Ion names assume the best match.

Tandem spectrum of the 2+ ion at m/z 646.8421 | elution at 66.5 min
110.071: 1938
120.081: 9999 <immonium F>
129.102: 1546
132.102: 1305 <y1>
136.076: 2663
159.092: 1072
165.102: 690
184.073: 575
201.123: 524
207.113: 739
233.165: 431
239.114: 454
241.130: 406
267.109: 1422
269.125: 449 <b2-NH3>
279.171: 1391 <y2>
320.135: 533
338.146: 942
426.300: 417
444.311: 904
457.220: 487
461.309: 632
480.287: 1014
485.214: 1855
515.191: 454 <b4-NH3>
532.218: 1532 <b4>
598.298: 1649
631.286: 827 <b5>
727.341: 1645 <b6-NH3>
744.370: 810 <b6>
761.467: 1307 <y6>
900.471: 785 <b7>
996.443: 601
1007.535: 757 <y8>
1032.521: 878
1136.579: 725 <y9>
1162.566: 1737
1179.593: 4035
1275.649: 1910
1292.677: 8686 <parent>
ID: REMDVIRNFL
Probability: 99%
Alternatives: n/a
Molecular formula: C56H93N17O16S | Calculated mass: 1291.6707 Da | Cleavages seen: 8 of 9 | Organism: Homo sapiens | Measured neutral mass: 1291.670 Da | Order not fixed by the main ion series: M3-D4

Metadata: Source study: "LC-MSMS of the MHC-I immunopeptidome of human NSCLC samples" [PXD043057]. The sample analysed here came from Homo sapiens. Recorded for this sample: material: lung tumor tissue; clinical group: non-small cell lung carcinoma; extract: MHC class I immunoprecipitation (W6/32), eluted peptides. The peptides went into the measurement without being digested by a protease. Instrument of acquisition: orbitrap.